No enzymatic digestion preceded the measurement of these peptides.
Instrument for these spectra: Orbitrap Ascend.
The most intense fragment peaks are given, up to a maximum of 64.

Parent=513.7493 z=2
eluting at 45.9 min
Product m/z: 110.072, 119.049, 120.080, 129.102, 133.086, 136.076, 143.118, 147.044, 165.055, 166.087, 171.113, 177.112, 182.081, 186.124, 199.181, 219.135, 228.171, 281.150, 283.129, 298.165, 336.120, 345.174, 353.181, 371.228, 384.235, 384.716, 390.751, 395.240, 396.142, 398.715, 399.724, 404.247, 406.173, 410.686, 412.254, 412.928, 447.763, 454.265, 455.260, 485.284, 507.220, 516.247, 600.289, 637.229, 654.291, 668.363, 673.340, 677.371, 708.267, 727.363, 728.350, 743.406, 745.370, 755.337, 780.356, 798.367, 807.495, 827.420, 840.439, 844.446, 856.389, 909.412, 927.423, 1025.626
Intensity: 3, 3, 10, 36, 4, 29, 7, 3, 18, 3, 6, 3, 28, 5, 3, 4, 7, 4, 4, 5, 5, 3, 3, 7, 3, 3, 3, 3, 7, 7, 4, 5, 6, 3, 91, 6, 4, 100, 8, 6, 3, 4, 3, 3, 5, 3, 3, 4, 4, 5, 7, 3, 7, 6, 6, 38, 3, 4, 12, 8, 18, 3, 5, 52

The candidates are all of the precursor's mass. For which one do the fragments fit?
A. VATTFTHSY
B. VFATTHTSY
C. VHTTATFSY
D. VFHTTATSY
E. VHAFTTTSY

(A)

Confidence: 0.99
Peaks accounted for: 110.072 imm. H; 120.080 imm. F; 136.076 imm. Y; 143.118 a2; 171.113 b2; 182.081 y1; 406.173 y3; 507.220 y4; 654.291 y5; 755.337 y6; 856.389 y7; 909.412 y8-H2O; 927.423 y8